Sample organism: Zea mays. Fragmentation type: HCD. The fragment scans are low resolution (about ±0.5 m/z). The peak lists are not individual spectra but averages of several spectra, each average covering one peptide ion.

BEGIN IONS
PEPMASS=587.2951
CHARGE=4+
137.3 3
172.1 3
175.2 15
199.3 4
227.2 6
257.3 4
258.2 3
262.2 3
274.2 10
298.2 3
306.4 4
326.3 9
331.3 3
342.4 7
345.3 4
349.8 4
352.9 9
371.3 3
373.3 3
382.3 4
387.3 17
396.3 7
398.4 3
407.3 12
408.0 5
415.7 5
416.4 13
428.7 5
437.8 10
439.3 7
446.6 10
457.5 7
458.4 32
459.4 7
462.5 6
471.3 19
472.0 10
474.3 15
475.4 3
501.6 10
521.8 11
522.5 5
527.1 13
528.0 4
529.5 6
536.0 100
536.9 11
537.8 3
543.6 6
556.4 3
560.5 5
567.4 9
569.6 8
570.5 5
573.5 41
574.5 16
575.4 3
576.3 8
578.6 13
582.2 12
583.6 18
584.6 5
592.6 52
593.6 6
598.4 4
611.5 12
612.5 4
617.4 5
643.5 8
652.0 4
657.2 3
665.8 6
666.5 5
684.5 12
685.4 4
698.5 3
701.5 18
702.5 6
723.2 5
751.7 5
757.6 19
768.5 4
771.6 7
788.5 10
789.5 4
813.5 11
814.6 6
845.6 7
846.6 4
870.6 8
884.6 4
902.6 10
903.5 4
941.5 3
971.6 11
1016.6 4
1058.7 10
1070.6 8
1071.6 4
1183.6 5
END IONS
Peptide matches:
#1 RGLFHSDQELFNGGSQDALVR | very high, 99%
Modifications: none
Theoretical neutral mass: 2345.1513 Da
Matched intensity: 55%
Bonds covered: 17 of 20
Order taken from the database: R1-F4
Peaks accounted for:
  536.0 b9^2
  592.6 b10^2
  573.5 y5
  458.4 y4
  471.3 b8^2
  701.5 y6
  387.3 y3
  574.5 y5 iso1
  175.2 y1
  474.3 b4
  684.5 y6-NH3
  611.5 b5
  407.3 b7^2
  813.5 b7
  971.6 b18-H2O^2
  788.5 y7
  274.2 y2
  501.6 b13^3
  902.6 y9
  1070.6 b9
  459.4 y4 iso1
  845.6 y8
  814.6 b7 iso1
  702.5 y6 iso1
  1183.6 b10
  1071.6 b9 iso1
  903.5 y9 iso1
  789.5 y7 iso1
  685.4 y6-NH3 iso1
  257.3 y2-NH3
  884.6 y9-H2O
  1016.6 y10
  612.5 b5 iso1
  846.6 y8 iso1
  698.5 b6
  475.4 b4 iso1
  941.5 b8
  556.4 y5-NH3